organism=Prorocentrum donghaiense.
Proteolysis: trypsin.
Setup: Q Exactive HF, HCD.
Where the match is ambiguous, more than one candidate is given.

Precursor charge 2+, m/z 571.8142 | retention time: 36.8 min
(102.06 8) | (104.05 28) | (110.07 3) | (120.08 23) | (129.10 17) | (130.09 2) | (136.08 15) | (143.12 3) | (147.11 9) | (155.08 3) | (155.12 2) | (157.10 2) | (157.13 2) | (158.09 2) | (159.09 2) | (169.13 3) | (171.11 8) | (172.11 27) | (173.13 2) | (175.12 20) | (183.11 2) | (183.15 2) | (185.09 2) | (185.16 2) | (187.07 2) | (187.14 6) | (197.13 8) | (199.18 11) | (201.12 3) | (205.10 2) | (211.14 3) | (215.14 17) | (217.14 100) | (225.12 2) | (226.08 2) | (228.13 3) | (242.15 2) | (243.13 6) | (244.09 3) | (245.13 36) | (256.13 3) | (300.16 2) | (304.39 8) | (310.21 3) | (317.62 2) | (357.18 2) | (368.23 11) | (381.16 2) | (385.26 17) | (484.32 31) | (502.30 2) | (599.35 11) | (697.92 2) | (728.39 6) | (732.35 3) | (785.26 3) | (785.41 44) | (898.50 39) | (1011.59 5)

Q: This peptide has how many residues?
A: 10 amino acid residues.

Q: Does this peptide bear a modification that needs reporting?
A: No, nothing to report.

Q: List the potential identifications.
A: MLLGEDVPLR
Conf.: 0.99

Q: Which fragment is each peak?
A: 175.12 y1, 385.26 y3, 484.32 y4, 599.35 y5, 728.39 y6, 785.41 y7, 898.50 y8, 245.13 b2, 158.09 y1-NH3, 368.23 y3-NH3, 217.14 a2, 143.12 internal LG-CO, 169.13 internal VP-CO, 171.11 internal LG, 183.15 internal PL-CO, 187.07 internal GE, 197.13 internal VP, 211.14 internal PL, 300.16 internal LGE, 310.21 internal VPL, 102.06 immonium E, 104.05 immonium M

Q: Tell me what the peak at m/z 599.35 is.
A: Ion y5 is the peak at m/z 599.35: the last 5 residues (DVPLR), charge 1+.

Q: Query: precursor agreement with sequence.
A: From the calculated m/z, 571.8155, an error of -2.3 ppm follows.